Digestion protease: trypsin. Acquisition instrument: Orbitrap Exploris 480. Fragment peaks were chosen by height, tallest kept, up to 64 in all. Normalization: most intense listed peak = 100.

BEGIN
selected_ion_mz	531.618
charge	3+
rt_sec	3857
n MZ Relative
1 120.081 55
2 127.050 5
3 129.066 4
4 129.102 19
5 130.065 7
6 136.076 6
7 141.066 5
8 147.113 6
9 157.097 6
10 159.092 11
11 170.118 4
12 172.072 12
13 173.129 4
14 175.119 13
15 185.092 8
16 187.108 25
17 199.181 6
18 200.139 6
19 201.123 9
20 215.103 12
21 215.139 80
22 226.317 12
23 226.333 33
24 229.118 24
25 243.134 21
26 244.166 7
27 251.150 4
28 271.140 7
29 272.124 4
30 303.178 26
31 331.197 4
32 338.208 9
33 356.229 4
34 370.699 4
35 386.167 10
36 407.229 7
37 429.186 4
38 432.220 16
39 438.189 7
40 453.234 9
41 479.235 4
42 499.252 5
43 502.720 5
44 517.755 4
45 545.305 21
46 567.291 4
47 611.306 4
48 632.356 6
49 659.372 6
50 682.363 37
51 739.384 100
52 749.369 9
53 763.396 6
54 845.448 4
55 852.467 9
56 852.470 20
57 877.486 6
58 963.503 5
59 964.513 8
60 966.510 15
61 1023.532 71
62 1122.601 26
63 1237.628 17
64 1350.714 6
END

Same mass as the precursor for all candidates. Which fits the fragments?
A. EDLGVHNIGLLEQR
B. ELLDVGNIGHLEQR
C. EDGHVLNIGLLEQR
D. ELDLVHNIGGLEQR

Option B, ELLDVGNIGHLEQR.

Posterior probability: 99%
Interpreted peaks: 129.102 int VG-CO, 157.097 int VG, 172.072 int GN, 175.119 y1, 187.108 int DV-CO, 201.123 int LD-CO, 215.103 int DV, 215.139 a2, 229.118 int LD, 243.134 b2, 251.150 int HL, 271.140 int VGN, 272.124 int DVG, 303.178 y2, 338.208 b3-H2O, 386.167 int DVGN, 432.220 y3, 453.234 b4-H2O, 545.305 y4, 682.363 y5, 739.384 y6, 852.470 y7, 966.510 y8, 1023.532 y9, 1122.601 y10, 1237.628 y11, 1350.714 y12